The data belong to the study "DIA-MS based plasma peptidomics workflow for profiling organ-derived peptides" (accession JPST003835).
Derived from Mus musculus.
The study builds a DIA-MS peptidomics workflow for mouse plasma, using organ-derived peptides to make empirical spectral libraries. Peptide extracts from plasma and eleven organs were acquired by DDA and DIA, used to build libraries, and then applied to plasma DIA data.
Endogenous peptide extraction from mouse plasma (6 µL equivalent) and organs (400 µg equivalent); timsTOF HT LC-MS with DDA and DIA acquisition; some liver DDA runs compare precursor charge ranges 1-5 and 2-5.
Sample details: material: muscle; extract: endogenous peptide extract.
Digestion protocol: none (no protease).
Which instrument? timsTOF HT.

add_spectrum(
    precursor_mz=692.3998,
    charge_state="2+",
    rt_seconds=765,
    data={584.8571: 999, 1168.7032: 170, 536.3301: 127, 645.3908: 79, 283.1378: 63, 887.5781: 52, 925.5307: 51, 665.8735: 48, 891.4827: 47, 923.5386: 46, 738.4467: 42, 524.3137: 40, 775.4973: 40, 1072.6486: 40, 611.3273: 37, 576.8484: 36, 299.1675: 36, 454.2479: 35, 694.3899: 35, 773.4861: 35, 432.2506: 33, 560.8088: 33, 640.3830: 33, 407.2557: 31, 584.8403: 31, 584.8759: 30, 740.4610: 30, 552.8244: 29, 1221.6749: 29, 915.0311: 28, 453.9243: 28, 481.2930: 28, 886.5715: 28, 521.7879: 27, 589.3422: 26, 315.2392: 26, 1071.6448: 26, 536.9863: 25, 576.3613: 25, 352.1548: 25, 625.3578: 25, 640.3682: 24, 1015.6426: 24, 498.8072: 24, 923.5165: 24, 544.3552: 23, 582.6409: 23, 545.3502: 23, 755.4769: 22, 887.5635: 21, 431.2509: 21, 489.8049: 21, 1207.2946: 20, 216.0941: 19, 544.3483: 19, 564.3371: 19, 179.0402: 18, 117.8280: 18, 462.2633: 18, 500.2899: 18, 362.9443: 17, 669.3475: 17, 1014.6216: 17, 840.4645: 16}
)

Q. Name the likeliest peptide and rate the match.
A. SQPGQLKTIGQVK
Confidence: 0.99
Next best: none

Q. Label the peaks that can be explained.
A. b2 (216.0941), int. QPG (283.1378), b4-H2O (352.1548), y9-H2O²⁺ (498.8072), y10²⁺ (536.3301), y5 (544.3483), b11-H2O²⁺ (560.8088), y11²⁺ (584.8571), y12-NH3²⁺ (640.3682), y6 (645.3908), y7-H2O (755.4769), y7 (773.4861), b8 (840.4645), y8 (886.5715), y9 (1014.6216), y10 (1071.6448), y11 (1168.7032)

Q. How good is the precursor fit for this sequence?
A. m/z calculated: 692.4014. Resulting error: -2.3 ppm.

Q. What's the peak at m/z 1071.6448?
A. The peak at m/z 1071.6448 belongs to y10, i.e. the last 10 residues (GQLKTIGQVK), charge 1+.

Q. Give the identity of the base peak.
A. The peak at m/z 584.8571 is the ion y11²⁺, which here means the last 11 residues (PGQLKTIGQVK), charge 2+.

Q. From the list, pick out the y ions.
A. y5, y6, y7, y8, y9, y10 and y11.